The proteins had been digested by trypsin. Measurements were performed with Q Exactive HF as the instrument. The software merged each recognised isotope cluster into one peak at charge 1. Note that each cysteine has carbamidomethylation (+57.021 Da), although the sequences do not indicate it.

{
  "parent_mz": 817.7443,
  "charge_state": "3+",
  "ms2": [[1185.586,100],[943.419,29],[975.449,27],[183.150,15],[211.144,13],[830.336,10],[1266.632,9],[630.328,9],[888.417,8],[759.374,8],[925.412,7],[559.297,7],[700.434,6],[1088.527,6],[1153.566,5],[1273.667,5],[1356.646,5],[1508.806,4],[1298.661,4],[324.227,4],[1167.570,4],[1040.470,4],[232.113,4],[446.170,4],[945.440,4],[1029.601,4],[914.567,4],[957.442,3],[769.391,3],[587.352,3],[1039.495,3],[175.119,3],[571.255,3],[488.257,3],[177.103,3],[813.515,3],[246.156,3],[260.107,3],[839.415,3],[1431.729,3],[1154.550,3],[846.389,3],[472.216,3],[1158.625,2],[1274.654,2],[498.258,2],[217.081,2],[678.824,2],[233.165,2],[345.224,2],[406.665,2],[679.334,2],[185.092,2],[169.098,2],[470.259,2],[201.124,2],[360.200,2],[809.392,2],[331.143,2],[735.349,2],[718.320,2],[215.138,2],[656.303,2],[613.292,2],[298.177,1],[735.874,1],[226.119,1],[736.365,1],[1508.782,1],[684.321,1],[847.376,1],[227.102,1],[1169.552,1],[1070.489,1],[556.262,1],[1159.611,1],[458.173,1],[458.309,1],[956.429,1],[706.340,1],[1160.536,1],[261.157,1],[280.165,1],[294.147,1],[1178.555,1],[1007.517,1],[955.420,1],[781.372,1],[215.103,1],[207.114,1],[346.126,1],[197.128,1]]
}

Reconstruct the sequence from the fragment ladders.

Precursor neutral mass is 2450.211 Da (m/z 817.7443, charge state 3+).

The y series goes from the C-terminus, and its starting value is water plus a proton (19.018):
y1 175.119: +156.101 = R
y2 246.156: +71.037 = A
y3 360.200: +114.044 = N
y4 488.257: +128.057 = Q
y5 559.297: +71.040 = A
y6 630.328: +71.031 = A
y7 759.374: +129.046 = E
y8 888.417: +129.043 = E
y9 975.449: +87.032 = S
y10 1088.527: +113.078 = L/I
y11 1185.586: +97.059 = P
y12 1298.661: +113.075 = L/I
y14 1508.806: +210.145 = perhaps L/I + P (order unknown)
Delta mass, final y ion to intact peptide (MH+): 942.41 = residues not identified by this step

b series, read from the N-terminus, starting from a proton (1.007):
b2 260.107: +259.100 = perhaps C(+57.02) + V, or M + Q (order unknown)
b3 331.143: +71.036 = A
b4 446.170: +115.027 = D
b? 830.336: +384.166 = residues not identified by this step
b? 943.419: +113.083 = L/I
b? 1040.470: +97.051 = P
b? 1153.566: +113.096 = L/I
b? 1266.632: +113.066 = L/I

Sequence with mass gaps: <gap 259.100>AD<gap 384.166>LPLLPLSEEAAQNAR. Read L as L or I.

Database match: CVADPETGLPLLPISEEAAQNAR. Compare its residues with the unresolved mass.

259.100 = C(cam)V (calculated 259.099)
384.166 = PETG (calculated 384.164)
Peptide mass: 2450.211 Da (calculated).

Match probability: 0.99
Fragment annotation:
ion	m/z
y1	175.119
y2	246.156
y3	360.200
y4	488.257
y5	559.297
y6	630.328
y7	759.374
y8	888.417
y9	975.449
y10	1088.527
y11	1185.586
y12	1298.661
y14	1508.806
b2	260.107
b3	331.143
b4	446.170
b8	830.336
b9	943.419
b10	1040.470
b11	1153.566
b12	1266.632
y9-H2O	957.442
y11-H2O	1167.570
b9-H2O	925.412
a2	232.113
LP-CO internal	183.150
IS internal	201.124
LP internal	211.144
SE internal	217.081
PE internal	227.102
PIS-H2O internal	280.165
PIS internal	298.177
LPL internal	324.227
SEE internal	346.126
PETGL internal	498.258
PISEE internal	556.262